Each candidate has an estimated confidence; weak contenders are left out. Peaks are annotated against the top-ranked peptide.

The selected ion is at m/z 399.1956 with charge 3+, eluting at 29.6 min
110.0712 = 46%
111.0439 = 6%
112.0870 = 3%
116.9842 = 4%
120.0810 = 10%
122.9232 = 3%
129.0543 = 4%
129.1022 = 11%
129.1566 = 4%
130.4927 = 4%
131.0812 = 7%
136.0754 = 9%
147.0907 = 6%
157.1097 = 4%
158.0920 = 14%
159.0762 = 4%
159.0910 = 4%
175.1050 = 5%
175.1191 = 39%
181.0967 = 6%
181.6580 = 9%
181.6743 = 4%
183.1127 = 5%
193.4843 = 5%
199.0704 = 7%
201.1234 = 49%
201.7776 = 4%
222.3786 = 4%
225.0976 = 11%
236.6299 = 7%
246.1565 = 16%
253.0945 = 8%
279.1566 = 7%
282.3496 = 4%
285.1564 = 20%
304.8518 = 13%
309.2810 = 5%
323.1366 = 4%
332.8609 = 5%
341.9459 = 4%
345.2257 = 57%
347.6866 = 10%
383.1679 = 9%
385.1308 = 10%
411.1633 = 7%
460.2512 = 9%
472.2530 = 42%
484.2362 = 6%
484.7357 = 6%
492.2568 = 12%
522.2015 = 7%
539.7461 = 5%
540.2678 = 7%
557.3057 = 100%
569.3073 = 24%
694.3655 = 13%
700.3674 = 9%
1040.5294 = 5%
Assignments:
  110.07 immonium H
  112.09 immonium R-NH3
  131.08 internal SA-CO
  157.11 y1-H2O
  158.09 y1-NH3
  159.08 internal SA
  175.12 y1
  201.12 a2
  225.10 internal DH-CO
  253.09 internal DH
  279.16 y5++
  345.23 y3
  347.69 y6++
  411.16 internal SADH
  460.25 y4
  484.24 y9++
  484.74 y9++ iso1
  539.75 y10-H2O++
  557.31 y5
  694.37 y6
Peptide: VESADHPDGLR
Confidence: 99%
PTMs: none
Error: +1.7 ppm
Intensity explained: 56%
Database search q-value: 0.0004
Source protein: Probable CoA-transferase Rv1866 (Rv1866, P95149)
Taxon: Mycobacterium tuberculosis
Order not fixed by the main ion series: V1-E2, S3-D5, G9-L10

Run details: The material is from Mycobacterium tuberculosis H37Rv. The proteins were cleaved with trypsin. The experiment used Orbitrap Eclipse as its mass spectrometer.